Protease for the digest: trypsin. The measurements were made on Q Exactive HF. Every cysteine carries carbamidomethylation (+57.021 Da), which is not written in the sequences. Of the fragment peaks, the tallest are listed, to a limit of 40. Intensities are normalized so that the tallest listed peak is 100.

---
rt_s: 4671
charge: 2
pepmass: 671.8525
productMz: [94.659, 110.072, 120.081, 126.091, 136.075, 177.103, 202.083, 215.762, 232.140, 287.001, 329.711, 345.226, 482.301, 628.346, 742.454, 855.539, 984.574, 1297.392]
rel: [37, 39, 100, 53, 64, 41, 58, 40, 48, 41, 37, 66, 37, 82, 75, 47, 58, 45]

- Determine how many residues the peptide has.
  Residue count: 11.

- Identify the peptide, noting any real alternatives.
  1. NDEELNK(ac)LLGR, very strong, 99%

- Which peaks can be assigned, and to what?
  742.45 -> y6, 345.23 -> y3, 202.08 -> a2, 984.57 -> y8, 126.09 -> immonium K(ac)-NH3, 232.14 -> y2, 855.54 -> y7

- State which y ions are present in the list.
  y2, y3, y6, y7 and y8.

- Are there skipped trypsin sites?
  None present.